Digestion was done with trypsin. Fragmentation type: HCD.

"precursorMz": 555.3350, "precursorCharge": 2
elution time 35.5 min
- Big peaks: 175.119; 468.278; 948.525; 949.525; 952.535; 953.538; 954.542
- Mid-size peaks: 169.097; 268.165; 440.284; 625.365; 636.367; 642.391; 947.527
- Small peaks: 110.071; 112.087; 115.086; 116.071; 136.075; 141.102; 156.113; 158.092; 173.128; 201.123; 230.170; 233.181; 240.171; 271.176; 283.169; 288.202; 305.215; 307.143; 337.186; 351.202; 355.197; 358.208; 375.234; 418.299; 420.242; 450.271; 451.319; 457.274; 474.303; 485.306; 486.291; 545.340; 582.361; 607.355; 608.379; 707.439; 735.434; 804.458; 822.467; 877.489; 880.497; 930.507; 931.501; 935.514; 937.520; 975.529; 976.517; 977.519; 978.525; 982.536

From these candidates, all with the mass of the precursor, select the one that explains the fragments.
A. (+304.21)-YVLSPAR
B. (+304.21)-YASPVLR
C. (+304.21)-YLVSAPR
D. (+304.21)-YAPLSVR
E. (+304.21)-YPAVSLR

(+304.21)-YPAVSLR, listed as E.

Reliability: firm, 99%
Fragment assignments: 112.087 imm R-NH3; 136.075 imm Y; 158.092 y1-NH3; 175.119 y1; 268.165 internal PAV; 271.176 y2-NH3; 288.202 y2; 305.215 whole tag; 355.197 internal PAVS; 358.208 y3-NH3; 375.234 y3; 440.284 a1; 457.274 y4-NH3; 468.278 b1; 474.303 y4; 545.340 y5; 625.365 y6-NH3; 636.367 b3; 642.391 y6; 707.439 a4; 735.434 b4; 804.458 b5-H2O; 822.467 b5